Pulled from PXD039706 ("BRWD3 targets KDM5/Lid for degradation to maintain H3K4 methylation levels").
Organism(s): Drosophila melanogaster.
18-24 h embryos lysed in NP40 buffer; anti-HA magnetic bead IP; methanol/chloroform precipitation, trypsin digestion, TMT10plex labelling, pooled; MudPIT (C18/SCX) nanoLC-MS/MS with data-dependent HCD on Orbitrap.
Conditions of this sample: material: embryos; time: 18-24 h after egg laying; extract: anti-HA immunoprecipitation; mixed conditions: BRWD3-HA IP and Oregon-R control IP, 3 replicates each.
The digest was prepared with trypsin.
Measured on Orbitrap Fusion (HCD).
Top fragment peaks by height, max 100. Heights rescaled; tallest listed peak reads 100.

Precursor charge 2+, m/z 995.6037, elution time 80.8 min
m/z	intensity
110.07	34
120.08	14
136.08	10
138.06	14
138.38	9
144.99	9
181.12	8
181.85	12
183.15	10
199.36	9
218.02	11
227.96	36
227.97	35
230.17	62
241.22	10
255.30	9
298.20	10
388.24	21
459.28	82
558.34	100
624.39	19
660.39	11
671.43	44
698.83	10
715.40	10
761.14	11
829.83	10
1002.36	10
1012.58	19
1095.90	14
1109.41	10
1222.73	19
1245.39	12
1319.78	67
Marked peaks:
120.08 → imm(F)
230.17 → cleaved tag
388.24 → b(2)
459.28 → b(3)
558.34 → b(4)
624.39 → y(3)
660.39 → y(10)(2+)
671.43 → b(5)
1012.58 → y(7)
1222.73 → y(9)
1319.78 → y(10)
Suggested sequence: [TMT6plex]-SAAVIPPISLSTTFK[TMT6plex], very strong, 99%
Modified residues: a TMT 6/10/11-plex tag on the N-terminus and a TMT 6/10/11-plex tag on K15
Precursor error: +0.6 ppm
Matched intensity: 59%
Cleavages seen: 7 of 14
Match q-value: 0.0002
Residues whose order the peaks leave open: S1-A2, P7-I8, S9-T12, T13-K15